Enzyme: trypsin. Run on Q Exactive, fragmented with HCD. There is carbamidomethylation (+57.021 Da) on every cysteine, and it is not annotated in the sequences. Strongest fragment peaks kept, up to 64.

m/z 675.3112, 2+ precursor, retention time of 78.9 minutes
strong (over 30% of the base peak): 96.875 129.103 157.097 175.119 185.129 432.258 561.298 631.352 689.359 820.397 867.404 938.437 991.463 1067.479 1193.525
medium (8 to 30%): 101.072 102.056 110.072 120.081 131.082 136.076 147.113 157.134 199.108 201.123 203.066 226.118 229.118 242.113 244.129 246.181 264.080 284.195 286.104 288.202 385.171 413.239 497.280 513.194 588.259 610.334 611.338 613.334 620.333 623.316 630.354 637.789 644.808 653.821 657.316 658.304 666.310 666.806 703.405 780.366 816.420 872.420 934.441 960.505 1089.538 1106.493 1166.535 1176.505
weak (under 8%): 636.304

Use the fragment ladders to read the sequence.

The precursor ion at m/z 675.3112 carries charge 2+, so its neutral mass is 1348.608 Da.

Here is the y series, read from the C-terminus and starting from water plus a proton (19.018):
y1 175.119: +156.101 = R
y2 288.202: +113.083 = L/I
y4 432.258: +144.056 = maybe G + S; order not shown
y5 561.298: +129.040 = E
y6 689.359: +128.061 = Q
y7 820.397: +131.038 = M
y8 934.441: +114.044 = N
y9 991.463: +57.022 = G
y10 1106.493: +115.030 = D
y11 1193.525: +87.032 = S
Interval from the last y ion to the full peptide (MH+): 156.09 = maybe R, or G + V; order not shown

Beginning at a proton (1.007), read the b ions from the N-terminus:
b? 157.097: +156.090 = maybe R, or G + V; order not shown
b? 244.129: +87.032 = S

Partial sequence: (156.090 Da)SDGNMQE(144.056 Da)LR. Leu and Ile weigh the same, so both are written L.

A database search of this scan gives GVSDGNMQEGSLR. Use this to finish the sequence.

156.090 Da is GV, whose residues add up to 156.090.
144.056 Da is GS, whose residues add up to 144.053.
Peptide mass: 1348.604 Da (calculated).

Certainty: confident, 99%
Labelled peaks: 101.072 (Imm-Q), 102.056 (Imm-E), 129.103 (a(2)+), 157.097 (b(2)+), 175.119 (y(1)+), 201.123 (SL internal), 203.066 (SD internal), 226.118 (b(3)-H2O+), 244.129 (b(3)+), 288.202 (y(2)+), 432.258 (y(4)+), 513.194 (b(6)-NH3+), 561.298 (y(5)+), 588.259 (y(11)-H2O++), 637.789 (y(12)-H2O++), 666.310 (precursor-H2O++), 666.806 (precursor-H2O++ 13C), 689.359 (y(6)+), 820.397 (y(7)+), 934.441 (y(8)+), 991.463 (y(9)+), 1106.493 (y(10)+), 1176.505 (y(11)-NH3+), 1193.525 (y(11)+)